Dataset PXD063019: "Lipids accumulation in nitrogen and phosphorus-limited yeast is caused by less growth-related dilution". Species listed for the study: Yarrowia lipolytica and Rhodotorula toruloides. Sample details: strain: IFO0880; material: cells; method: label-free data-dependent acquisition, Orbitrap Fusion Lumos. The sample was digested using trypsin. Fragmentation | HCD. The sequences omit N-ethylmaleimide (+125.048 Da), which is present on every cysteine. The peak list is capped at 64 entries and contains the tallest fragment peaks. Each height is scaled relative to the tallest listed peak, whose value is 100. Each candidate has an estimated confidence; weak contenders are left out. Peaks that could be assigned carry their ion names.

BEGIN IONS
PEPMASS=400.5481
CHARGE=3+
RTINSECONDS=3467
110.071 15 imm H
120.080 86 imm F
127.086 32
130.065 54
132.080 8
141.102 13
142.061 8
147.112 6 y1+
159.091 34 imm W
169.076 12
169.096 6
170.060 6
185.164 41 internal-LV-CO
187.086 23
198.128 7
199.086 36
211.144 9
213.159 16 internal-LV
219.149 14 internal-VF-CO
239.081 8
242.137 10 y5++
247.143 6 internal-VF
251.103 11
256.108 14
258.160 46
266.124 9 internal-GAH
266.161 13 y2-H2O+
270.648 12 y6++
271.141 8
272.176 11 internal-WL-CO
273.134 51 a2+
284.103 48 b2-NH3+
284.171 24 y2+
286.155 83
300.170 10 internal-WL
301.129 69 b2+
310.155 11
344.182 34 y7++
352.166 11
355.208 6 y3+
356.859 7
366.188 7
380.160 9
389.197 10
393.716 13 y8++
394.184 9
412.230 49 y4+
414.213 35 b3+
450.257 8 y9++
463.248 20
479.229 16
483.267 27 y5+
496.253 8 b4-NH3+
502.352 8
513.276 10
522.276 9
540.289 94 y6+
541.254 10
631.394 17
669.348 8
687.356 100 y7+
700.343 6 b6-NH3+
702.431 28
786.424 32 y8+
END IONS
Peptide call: NWLVFGAGAHK
Confidence: 0.99
Calculated mass: 1198.6247 Da; Error: -1.9 ppm; Intensity explained: 61%; Bond coverage: 9 of 10; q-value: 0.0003; Residues whose order the peaks leave open: N1-W2